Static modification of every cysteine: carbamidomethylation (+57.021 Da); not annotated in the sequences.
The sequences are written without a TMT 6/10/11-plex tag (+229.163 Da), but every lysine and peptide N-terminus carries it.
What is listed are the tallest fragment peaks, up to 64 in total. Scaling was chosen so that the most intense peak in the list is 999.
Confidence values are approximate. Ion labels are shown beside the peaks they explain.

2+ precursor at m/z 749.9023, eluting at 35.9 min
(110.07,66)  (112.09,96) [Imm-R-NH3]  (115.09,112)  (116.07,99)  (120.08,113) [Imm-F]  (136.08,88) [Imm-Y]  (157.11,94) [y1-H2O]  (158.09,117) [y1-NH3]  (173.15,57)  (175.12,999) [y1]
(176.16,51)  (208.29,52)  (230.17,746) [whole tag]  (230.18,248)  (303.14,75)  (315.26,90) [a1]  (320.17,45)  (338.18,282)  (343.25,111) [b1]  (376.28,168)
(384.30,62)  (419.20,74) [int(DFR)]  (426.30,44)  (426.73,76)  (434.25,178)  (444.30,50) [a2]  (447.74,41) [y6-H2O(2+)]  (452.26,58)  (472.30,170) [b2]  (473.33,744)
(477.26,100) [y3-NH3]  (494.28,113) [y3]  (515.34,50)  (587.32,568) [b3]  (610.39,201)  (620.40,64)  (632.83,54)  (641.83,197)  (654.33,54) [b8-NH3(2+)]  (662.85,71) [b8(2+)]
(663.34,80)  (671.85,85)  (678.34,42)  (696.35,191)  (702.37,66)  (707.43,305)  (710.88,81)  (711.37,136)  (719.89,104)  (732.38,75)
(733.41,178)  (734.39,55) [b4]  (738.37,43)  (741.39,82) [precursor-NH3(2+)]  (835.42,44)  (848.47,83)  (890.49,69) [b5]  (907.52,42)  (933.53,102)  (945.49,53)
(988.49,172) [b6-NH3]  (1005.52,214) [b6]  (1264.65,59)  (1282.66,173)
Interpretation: LEDFRDYRR
Match probability: 99%
Runners-up: nothing close
Modifications: only the fixed ones | Monoisotopic mass: 1497.7891 Da | Precursor mass error: +0.6 ppm | Explained intensity: 47% | Bond coverage: 7 of 8 | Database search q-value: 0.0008 | Measured neutral mass: 1497.790 Da | Order not fixed by the main ion series: Y7-R8

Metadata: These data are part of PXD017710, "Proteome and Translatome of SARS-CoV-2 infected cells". Origin (species): Homo sapiens. Experimental condition: run type: fraction series; material: cells; fraction: 3. Digestion was done with trypsin. Setup: Q Exactive HF, HCD.